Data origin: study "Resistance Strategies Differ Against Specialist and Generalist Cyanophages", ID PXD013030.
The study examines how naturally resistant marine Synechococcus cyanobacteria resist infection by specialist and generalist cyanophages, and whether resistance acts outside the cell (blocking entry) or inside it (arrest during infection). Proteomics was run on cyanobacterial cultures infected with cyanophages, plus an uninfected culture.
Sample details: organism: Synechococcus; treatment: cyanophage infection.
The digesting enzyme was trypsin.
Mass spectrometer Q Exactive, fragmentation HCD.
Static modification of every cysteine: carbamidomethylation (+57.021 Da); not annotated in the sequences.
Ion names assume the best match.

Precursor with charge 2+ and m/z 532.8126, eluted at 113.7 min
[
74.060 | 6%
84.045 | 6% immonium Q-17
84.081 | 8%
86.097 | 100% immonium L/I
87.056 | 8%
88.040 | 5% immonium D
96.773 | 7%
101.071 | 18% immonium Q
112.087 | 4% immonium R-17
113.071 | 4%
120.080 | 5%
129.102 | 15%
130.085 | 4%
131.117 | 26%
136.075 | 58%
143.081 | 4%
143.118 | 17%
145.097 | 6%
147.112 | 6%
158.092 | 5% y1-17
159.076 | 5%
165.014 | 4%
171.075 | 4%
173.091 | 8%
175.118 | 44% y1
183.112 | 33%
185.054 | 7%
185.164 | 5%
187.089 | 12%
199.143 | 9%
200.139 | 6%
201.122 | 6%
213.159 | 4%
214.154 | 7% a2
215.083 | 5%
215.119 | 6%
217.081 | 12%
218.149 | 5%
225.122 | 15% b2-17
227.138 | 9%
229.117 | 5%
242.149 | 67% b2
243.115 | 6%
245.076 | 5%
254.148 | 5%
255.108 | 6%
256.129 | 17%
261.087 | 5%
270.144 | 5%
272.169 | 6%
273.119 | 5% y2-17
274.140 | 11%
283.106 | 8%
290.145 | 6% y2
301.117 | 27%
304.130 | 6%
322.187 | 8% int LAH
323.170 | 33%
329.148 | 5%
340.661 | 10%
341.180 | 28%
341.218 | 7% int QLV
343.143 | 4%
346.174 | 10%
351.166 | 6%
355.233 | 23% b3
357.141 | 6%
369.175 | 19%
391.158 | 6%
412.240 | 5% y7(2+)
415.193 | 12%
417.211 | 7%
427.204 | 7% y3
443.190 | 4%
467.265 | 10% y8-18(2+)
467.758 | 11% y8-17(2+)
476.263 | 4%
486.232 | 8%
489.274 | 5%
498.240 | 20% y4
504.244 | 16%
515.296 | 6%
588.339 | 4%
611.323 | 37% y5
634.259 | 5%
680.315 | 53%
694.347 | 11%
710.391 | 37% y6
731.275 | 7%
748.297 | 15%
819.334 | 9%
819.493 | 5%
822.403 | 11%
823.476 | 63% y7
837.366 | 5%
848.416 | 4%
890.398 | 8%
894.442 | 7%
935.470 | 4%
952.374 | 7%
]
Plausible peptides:
1. LQLVLAHDR - firm
Modified residues: none
Mass error: -3.0 ppm
Cleavages seen: 7 of 8
Observed mass: 1063.611 Da